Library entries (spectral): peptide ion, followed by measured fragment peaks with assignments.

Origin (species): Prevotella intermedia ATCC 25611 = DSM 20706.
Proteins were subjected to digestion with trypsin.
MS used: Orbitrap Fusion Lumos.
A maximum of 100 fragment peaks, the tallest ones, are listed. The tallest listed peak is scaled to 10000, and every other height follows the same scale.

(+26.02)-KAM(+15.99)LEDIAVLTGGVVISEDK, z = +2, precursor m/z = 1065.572
1. 108.743 ... 537
2. 110.060 ... 519
3. 110.096 ... 712
4. 112.724 ... 549
5. 112.732 ... 525
6. 113.812 ... 551
7. 116.565 ... 617
8. 120.747 ... 696
9. 121.109 ... 606
10. 122.579 ... 624
11. 127.123 ... 2158 "a1"
12. 128.774 ... 617
13. 129.102 ... 2363 "y1-H2O"
14. 130.086 ... 1215 "y1-NH3"
15. 136.076 ... 2067
16. 147.113 ... 3813 "y1"
17. 155.118 ... 2566 "b1"
18. 172.271 ... 873
19. 173.129 ... 1050
20. 183.112 ... 1068
21. 184.108 ... 1428
22. 191.505 ... 970
23. 212.103 ... 3503
24. 216.098 ... 1254 "int(TGG)"
25. 221.615 ... 817
26. 224.918 ... 827
27. 225.621 ... 885
28. 228.134 ... 1108
29. 244.092 ... 1355
30. 258.146 ... 1277
31. 261.158 ... 1077
32. 262.140 ... 5903 "y2"
33. 291.128 ... 1016
34. 296.197 ... 1998
35. 309.194 ... 1069 "b3-CH4SO"
36. 329.185 ... 1130 "int(LTGG)"
37. 344.200 ... 948
38. 385.245 ... 1902 "int(AVLT)"
39. 419.225 ... 1007
40. 460.204 ... 1382 "y4-H2O"
41. 478.215 ... 10000 "y4"
42. 486.277 ... 1637 "b4"
43. 506.259 ... 2649
44. 551.318 ... 1335 "b5-CH4SO"
45. 555.313 ... 1617
46. 563.814 ... 1371 "b10 2+"
47. 591.299 ... 7573 "y5"
48. 602.252 ... 1157
49. 615.319 ... 2827 "b5"
50. 633.845 ... 2081 "b12-H2O 2+"
51. 635.354 ... 1317 "y13-H2O 2+"
52. 648.333 ... 1094
53. 666.346 ... 2869 "b6-CH4SO"
54. 690.369 ... 3577 "y6"
55. 692.362 ... 1094
56. 712.340 ... 1046 "b6-H2O"
57. 729.456 ... 1195
58. 730.344 ... 3840 "b6"
59. 768.388 ... 1122
60. 779.430 ... 2017 "b7-CH4SO"
61. 781.299 ... 1310
62. 786.376 ... 1233
63. 815.435 ... 1157 "a7"
64. 843.429 ... 1521 "b7"
65. 844.429 ... 1566 "b7 M+1"
66. 850.469 ... 1848 "b8-CH4SO"
67. 897.443 ... 1215 "b8-NH3"
68. 903.478 ... 3826 "y9"
69. 914.467 ... 3630 "b8"
70. 942.455 ... 2484
71. 949.535 ... 2136 "b9-CH4SO"
72. 1004.527 ... 4351 "y10"
73. 1013.535 ... 5996 "b9"
74. 1029.487 ... 3779
75. 1033.572 ... 1813 "precursor-CH4SO 2+"
76. 1034.074 ... 4363 "precursor-CH4SO 2+ M+1"
77. 1117.610 ... 6040 "y11"
78. 1126.606 ... 2144
79. 1127.625 ... 1321
80. 1142.562 ... 2367
81. 1216.401 ... 1133
82. 1216.676 ... 3586 "y12"
83. 1227.672 ... 1488 "b11"
84. 1255.656 ... 2140
85. 1269.704 ... 7168 "y13-H2O"
86. 1287.714 ... 4258 "y13"
87. 1342.707 ... 1270
88. 1380.665 ... 1558
89. 1400.804 ... 2065 "y14"
90. 1480.802 ... 1824
91. 1481.796 ... 1830
92. 1515.828 ... 1824 "y15"
93. 1644.885 ... 1869 "y16"
Assignment confidence: 0.85

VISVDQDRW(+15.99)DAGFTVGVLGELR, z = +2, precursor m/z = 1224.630
1. 107.868 ... 191
2. 120.081 ... 248 "immonium F"
3. 129.102 ... 321
4. 141.689 ... 303
5. 152.209 ... 278
6. 158.092 ... 316 "y1-NH3"
7. 159.476 ... 264
8. 175.119 ... 2803 "y1"
9. 185.165 ... 928 "a2"
10. 195.978 ... 292
11. 213.159 ... 531 "b2"
12. 244.093 ... 316 "int(DQ)"
13. 271.176 ... 615 "y2-NH3"
14. 273.134 ... 428
15. 282.181 ... 481 "b3-H2O"
16. 284.103 ... 345
17. 288.203 ... 5068 "y2"
18. 300.155 ... 363 "int(LGE)"
19. 300.191 ... 717 "b3"
20. 301.131 ... 532
21. 348.572 ... 400
22. 352.095 ... 365
23. 366.142 ... 341
24. 397.241 ... 341
25. 457.240 ... 807 "y4-NH3"
26. 474.267 ... 964 "y4"
27. 516.960 ... 349
28. 525.440 ... 402
29. 545.227 ... 485
30. 570.327 ... 500 "y5-NH3"
31. 587.351 ... 1029 "y5"
32. 619.221 ... 387
33. 701.314 ... 465
34. 717.296 ... 782
35. 743.441 ... 1455 "y7"
36. 757.370 ... 419 "b7"
37. 759.394 ... 379 "y14-H2O 2+"
38. 794.873 ... 469 "b14-H2O 2+"
39. 827.745 ... 354
40. 837.440 ... 689 "y15-H2O 2+"
41. 842.508 ... 653 "y8"
42. 846.448 ... 7842 "y15 2+"
43. 864.412 ... 417
44. 885.481 ... 603 "a8"
45. 903.948 ... 409
46. 912.873 ... 405
47. 913.474 ... 2240 "b8"
48. 943.553 ... 931 "y9"
49. 958.984 ... 806 "y17-H2O 2+"
50. 959.481 ... 1257 "y17-NH3 2+"
51. 967.990 ... 10000 "y17 2+"
52. 968.103 ... 577
53. 1016.989 ... 494 "y18-NH3 2+"
54. 1087.635 ... 579
55. 1088.638 ... 817
56. 1110.048 ... 486 "y20-NH3 2+"
57. 1133.572 ... 452
58. 1147.647 ... 1611 "y11"
59. 1158.602 ... 517
60. 1194.602 ... 525
61. 1202.618 ... 1960
62. 1215.624 ... 2698 "precursor-H2O 2+"
63. 1216.126 ... 5342 "precursor-NH3 2+"
64. 1217.112 ... 809
65. 1218.684 ... 9399 "y12"
66. 1230.574 ... 7842 "b10"
67. 1316.694 ... 478 "y13-NH3"
68. 1333.711 ... 1160 "y13"
69. 1505.708 ... 460 "b13"
70. 1517.775 ... 1920 "y14-H2O"
71. 1535.782 ... 1191 "y14"
72. 1536.783 ... 1301 "y14 M+1"
73. 1677.826 ... 492
74. 1706.821 ... 445
75. 1762.820 ... 679
Assignment confidence: 0.90

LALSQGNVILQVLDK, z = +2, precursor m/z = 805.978
1. 101.071 ... 804 "immonium Q"
2. 105.066 ... 410
3. 129.102 ... 812 "y1-H2O"
4. 130.087 ... 479 "y1-NH3"
5. 136.076 ... 936
6. 147.113 ... 1741 "y1"
7. 157.134 ... 3594 "a2"
8. 173.129 ... 508 "int(LS-CO)"
9. 175.119 ... 534
10. 178.247 ... 487
11. 185.129 ... 10000 "b2"
12. 185.165 ... 457
13. 201.124 ... 2219 "int(LS)"
14. 216.098 ... 1758 "int(SQ)"
15. 226.119 ... 392
16. 229.119 ... 586 "int(LD)"
17. 242.150 ... 1312 "int(LQ)"
18. 244.129 ... 558 "y2-H2O"
19. 253.192 ... 1000
20. 254.150 ... 679 "int(ALS-H2O)"
21. 262.140 ... 4028 "y2"
22. 271.141 ... 783 "int(GNV)"
23. 272.161 ... 866 "int(ALS)"
24. 273.121 ... 605 "int(SQG)"
25. 277.155 ... 377
26. 290.147 ... 462
27. 298.213 ... 2079 "b3"
28. 300.130 ... 471 "int(QGN)"
29. 311.172 ... 1285 "int(LSQ-H2O)"
30. 320.125 ... 883
31. 327.203 ... 406 "int(NVI)"
32. 329.183 ... 865 "int(LSQ)"
33. 338.136 ... 581
34. 339.204 ... 407
35. 341.219 ... 1277 "int(LQV)"
36. 346.177 ... 432
37. 354.177 ... 516
38. 355.235 ... 904 "int(ILQ)"
39. 367.235 ... 956 "b4-H2O"
40. 375.225 ... 4092 "y3"
41. 382.174 ... 911
42. 382.210 ... 1185
43. 384.224 ... 1127 "int(GNVI)"
44. 385.245 ... 1053 "b4"
45. 386.205 ... 438 "int(LSQG)"
46. 387.163 ... 443 "int(SQGN)"
47. 413.154 ... 536
48. 426.308 ... 389
49. 433.182 ... 409
50. 438.235 ... 404
51. 440.286 ... 440 "int(NVIL)"
52. 450.237 ... 463
53. 451.220 ... 472
54. 454.304 ... 1274 "int(VILQ)"
55. 456.246 ... 387 "int(QVLD)"
56. 474.293 ... 3784 "y4"
57. 486.232 ... 1050
58. 495.257 ... 991
59. 497.308 ... 484
60. 500.247 ... 558
61. 513.303 ... 416 "b5"
62. 553.373 ... 429
63. 564.281 ... 408
64. 570.329 ... 640 "b6"
65. 582.292 ... 897
66. 584.342 ... 632 "y5-H2O"
67. 585.329 ... 1043 "y5-NH3"
68. 599.316 ... 1037
69. 602.352 ... 2854 "y5"
70. 604.854 ... 704 "y11-H2O 2+"
71. 605.356 ... 1090
72. 608.342 ... 739
73. 625.371 ... 634
74. 658.320 ... 406
75. 676.332 ... 433
76. 695.375 ... 468
77. 715.436 ... 6694 "y6"
78. 724.436 ... 807
79. 766.415 ... 699 "b8-NH3"
80. 783.436 ... 1177 "b8"
81. 828.520 ... 7231 "y7"
82. 879.497 ... 437 "b9-NH3"
83. 897.520 ... 448
84. 927.588 ... 1978 "y8"
85. 939.522 ... 490
86. 1025.602 ... 404
87. 1041.632 ... 1553 "y9"
88. 1042.635 ... 1833 "y9 M+1"
89. 1081.626 ... 667 "y10-NH3"
90. 1098.653 ... 7783 "y10"
91. 1209.687 ... 1572 "y11-NH3"
92. 1210.692 ... 1658 "y11-NH3 M+1"
93. 1226.711 ... 1769 "y11"
94. 1227.711 ... 2103 "y11 M+1"
95. 1295.726 ... 416 "y12-H2O"
96. 1296.729 ... 811 "y12-NH3"
97. 1313.743 ... 3914 "y12"
98. 1314.746 ... 5078 "y12 M+1"
99. 1426.825 ... 447 "y13"
100. 1427.830 ... 960
Assignment confidence: 0.99